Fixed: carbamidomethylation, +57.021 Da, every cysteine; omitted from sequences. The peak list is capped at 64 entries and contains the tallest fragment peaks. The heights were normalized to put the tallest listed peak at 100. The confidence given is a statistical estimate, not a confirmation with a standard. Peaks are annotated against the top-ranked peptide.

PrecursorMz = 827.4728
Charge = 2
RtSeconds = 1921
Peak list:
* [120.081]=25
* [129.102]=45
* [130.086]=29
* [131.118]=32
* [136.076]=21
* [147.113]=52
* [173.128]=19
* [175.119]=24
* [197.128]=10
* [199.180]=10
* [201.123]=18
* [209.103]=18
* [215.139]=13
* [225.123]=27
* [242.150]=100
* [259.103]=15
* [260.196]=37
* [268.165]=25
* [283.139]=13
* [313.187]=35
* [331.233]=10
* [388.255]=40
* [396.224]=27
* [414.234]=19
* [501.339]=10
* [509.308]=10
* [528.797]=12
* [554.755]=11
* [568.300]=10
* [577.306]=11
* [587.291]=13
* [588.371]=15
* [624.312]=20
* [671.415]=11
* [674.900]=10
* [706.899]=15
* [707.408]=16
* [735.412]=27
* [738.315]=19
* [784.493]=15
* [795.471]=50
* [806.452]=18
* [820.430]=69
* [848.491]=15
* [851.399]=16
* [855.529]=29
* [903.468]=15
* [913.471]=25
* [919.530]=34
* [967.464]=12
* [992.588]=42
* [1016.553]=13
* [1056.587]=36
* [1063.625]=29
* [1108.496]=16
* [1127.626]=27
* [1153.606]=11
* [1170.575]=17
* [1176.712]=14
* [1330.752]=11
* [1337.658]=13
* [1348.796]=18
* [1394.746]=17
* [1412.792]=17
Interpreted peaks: 147.113 y(1) | 260.196 y(2) | 331.233 y(3) | 388.255 y(4) | 501.339 y(5) | 588.371 y(6) | 848.491 y(8) | 1056.587 y(10) | 528.797 y(10)²⁺ | 1127.626 y(11) | 1412.792 y(14) | 706.899 y(14)²⁺ | 242.150 b(2) | 313.187 b(3) | 414.234 b(4) | 735.412 b(7) | 806.452 b(8) | 919.530 b(9) | 1153.606 b(11) | 577.306 b(11)²⁺ | 1394.746 b(14) | 129.102 y(1)-H2O | 130.086 y(1)-NH3 | 784.493 y(8)-CH4SO | 855.529 y(9)-CH4SO | 992.588 y(10)-CH4SO | 1063.625 y(11)-CH4SO | 1176.712 y(12)-CH4SO | 1348.796 y(14)-CH4SO | 674.900 y(14)-CH4SO²⁺ | 225.123 b(2)-NH3 | 396.224 b(4)-H2O | 509.308 b(5)-H2O | 568.300 b(11)-H2O²⁺ | 1330.752 b(14)-CH4SO | 795.471 precursor-CH4SO²⁺ | 173.128 internal SI-CO | 197.128 internal TL-H2O | 201.123 internal SI | 215.139 internal TL
Rank 1: LQATLAHALM[Oxidation]SIGAIK
Posterior probability: 99%
PTMs: oxidation on M10 | Molecular formula: C73H128N20O21S | Monoisotopic mass: 1652.9284 Da | Cleavages seen: 14 of 15 | Neutral mass: 1652.931 Da | Order not fixed by the main ion series: L1-Q2
Likely co-fragmented peptide: HADNSVNIQEFM[Oxidation]IM[Oxidation]PVGASSFR (3+), giving 175.119 y(1) | 209.103 b(2) | 624.312 y(6) | 738.315 b(7) | 820.430 y(8) | 851.399 b(8) | 967.464 y(9) | 1108.496 b(10)

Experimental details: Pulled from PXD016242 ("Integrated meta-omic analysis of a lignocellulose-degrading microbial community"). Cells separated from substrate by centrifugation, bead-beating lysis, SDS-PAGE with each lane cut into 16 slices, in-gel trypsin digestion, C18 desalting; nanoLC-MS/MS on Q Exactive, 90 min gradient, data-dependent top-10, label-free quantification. Experimental condition: organism: SEM1b microbial consortium (Ruminiclostridium thermocellum, Coprothermobacter proteolyticus, Methanothermobacter thermautotrophicus and others); material: cells from culture; medium: spruce cellulose medium; time: 13 h. Digestion of the proteins employed trypsin. Mass spectrometer Q Exactive, fragmentation HCD.